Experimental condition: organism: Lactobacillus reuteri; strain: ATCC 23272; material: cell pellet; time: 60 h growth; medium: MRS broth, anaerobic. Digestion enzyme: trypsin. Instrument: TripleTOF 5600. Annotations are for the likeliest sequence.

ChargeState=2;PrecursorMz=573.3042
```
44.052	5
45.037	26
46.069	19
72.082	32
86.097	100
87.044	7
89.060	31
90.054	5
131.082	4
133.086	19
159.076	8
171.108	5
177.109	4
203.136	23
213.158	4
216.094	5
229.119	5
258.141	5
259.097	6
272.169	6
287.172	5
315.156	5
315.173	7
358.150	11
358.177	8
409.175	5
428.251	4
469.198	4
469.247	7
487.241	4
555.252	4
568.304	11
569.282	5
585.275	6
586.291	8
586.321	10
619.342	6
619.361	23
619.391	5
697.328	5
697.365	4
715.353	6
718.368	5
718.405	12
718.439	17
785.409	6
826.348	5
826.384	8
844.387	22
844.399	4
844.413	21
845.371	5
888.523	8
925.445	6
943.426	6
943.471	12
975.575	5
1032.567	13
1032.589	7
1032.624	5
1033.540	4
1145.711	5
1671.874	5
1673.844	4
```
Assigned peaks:
* 90.054 = y1 +A
* 203.136 = y2 +L
* 159.076 = b2 +SA
* 272.169 = b3 +L
* 487.241 = b5 +SQ
* 586.321 = b6 +V
* 715.353 = b7 +E
* 844.399 = b8 +E
* 943.471 = b9 +V
* 469.247 = b5-H2O
* 568.304 = b6-H2O
* 569.282 = b6-NH3
* 697.365 = b7-H2O
* 826.384 = b8-H2O
* 925.445 = b9-H2O
* 131.082 = a2
* 428.251 = LSQV internal
* 72.082 = V immonium
* 86.097 = L/I immonium
Likeliest peptide: SALSQVEEVLA, very strong
Elemental formula: C49H84N12O19 | Precursor mass error: -3.2 ppm | Backbone bonds with an ion: 8 of 10